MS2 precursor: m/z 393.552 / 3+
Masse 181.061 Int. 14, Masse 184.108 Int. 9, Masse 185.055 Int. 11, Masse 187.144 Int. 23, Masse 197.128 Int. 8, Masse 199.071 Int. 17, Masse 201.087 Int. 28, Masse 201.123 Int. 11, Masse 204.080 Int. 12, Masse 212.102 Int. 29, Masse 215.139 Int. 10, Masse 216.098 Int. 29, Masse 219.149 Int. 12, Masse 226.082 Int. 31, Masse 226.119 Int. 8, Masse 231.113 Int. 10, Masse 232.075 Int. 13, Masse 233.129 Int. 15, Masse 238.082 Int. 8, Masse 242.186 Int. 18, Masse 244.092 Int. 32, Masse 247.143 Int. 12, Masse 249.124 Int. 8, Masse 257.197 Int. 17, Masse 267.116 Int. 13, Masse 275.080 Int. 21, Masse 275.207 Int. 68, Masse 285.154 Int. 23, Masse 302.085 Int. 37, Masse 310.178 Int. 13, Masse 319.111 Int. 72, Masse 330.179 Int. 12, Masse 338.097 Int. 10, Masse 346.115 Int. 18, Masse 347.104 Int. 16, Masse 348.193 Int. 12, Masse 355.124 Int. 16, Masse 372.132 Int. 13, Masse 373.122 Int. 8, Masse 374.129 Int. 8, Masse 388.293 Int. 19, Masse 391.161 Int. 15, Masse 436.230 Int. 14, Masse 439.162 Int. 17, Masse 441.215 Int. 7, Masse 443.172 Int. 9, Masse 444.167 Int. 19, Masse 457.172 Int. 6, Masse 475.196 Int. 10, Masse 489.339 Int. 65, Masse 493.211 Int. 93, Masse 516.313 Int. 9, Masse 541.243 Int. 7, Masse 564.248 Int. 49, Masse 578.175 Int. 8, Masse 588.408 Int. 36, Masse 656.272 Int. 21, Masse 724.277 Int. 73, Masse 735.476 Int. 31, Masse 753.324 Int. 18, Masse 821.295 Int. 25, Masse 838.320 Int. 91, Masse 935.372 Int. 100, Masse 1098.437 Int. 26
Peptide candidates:
1) AENEFVTLKK: tentative, 50%
2) AENEFVTIKK: tentative, 50%
I/L variants: identical fragment masses.
Neutral mass: 1177.634 Da
Identified fragments, assuming the first:
* 201.087 = b2
* 257.197 = y2-H2O
* 275.207 = y2
* 388.293 = y3
* 489.339 = y4
* 588.408 = y5
* 735.476 = y6

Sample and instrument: The sample was sourced from Homo sapiens. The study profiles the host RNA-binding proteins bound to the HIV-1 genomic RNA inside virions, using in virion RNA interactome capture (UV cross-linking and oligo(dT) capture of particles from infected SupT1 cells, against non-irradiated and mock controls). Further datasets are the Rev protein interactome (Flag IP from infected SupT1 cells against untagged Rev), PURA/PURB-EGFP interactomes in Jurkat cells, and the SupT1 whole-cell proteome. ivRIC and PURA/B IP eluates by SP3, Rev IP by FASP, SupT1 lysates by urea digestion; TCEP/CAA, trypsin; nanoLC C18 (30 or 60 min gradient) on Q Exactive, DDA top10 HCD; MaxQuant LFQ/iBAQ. Conditions of this sample: strain: SupT1; material: virion RNA interactome capture eluate (oligo(dT) capture of purified viral particles). Proteins were cut into peptides with trypsin. The spectra were recorded on Q Exactive. Fragment m/z values are singly charged equivalents where a charge could be assigned, and as recorded otherwise.